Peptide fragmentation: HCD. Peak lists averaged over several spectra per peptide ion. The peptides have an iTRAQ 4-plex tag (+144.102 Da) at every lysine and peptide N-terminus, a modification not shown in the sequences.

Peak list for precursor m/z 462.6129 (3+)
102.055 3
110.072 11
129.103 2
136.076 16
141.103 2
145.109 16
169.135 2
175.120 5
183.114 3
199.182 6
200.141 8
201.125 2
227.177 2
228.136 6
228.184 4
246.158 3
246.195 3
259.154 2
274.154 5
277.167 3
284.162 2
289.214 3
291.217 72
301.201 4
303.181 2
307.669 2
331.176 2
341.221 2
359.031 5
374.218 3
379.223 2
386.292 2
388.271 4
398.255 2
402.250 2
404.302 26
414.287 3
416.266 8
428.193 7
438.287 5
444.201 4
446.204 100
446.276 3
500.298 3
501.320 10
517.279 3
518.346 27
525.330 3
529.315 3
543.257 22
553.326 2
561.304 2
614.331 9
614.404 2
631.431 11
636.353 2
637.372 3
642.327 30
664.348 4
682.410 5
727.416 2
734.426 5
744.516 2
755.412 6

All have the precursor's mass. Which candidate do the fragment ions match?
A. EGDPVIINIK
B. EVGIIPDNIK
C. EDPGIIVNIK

A
For the b and y ions, the match counts are 11 for A, 4 for B and 5 for C.

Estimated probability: 99%
Explained peaks: 102.055 immonium E, 145.109 whole tag, 199.182 internal-II-CO, 200.141 internal-IN-CO, 227.177 internal-II, 228.136 internal-IN, 246.158 a1+, 274.154 b1+, 291.217 y1+, 303.181 a2+, 331.176 b2+, 341.221 internal-IIN, 386.292 y2-H2O+, 404.302 y2+, 428.193 b3-H2O+, 446.204 b3+, 501.320 y3-NH3+, 518.346 y3+, 543.257 b4+, 614.331 a5+, 614.404 y4-NH3+, 631.431 y4+, 642.327 b5+, 727.416 a6+, 744.516 y5+, 755.412 b6+